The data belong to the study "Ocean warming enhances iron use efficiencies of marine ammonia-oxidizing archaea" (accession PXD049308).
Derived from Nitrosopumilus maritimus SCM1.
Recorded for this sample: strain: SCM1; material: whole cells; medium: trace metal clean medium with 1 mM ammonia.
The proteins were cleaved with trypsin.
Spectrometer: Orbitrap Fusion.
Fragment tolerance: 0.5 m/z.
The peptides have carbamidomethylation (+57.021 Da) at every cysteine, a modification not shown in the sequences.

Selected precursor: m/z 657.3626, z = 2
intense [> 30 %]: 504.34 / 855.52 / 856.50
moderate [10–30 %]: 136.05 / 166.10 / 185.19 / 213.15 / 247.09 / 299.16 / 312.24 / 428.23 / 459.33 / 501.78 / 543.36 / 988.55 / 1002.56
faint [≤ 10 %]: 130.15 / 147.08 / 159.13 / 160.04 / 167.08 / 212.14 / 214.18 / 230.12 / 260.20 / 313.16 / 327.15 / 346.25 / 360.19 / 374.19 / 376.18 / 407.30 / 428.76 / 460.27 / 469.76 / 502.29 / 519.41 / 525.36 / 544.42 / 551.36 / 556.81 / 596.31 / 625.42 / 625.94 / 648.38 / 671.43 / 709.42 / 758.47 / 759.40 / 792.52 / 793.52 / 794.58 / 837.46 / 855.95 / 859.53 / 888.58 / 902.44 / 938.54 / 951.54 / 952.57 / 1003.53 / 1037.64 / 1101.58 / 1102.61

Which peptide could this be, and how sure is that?
  IVVM[Oxidation]PSGAPGEIK | very strong, 99%

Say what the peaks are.
y1-NH3 = 130.15, y1 = 147.08, a2 = 185.19, b2 = 213.15, y2 = 260.20, b3 = 312.24, y9^2 or y4-H2O = 428.23, b4 = 459.33, b4 iso1 = 460.27, y10^2 = 501.78, y5-H2O = 525.36, y5 = 543.36, y5 iso1 = 544.42, y11^2 = 551.36, y6-H2O = 596.31, b6-H2O = 625.42, precursor-H2O^2 = 648.38, y7 = 671.43, y8 = 758.47, y8 iso1 = 759.40, y9-H2O = 837.46, y9 = 855.52, y10 = 1002.56, y10 iso1 = 1003.53, y11 = 1101.58, y11 iso1 = 1102.61

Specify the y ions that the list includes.
y1, y2, y5, y7, y8, y9, y10 and y11.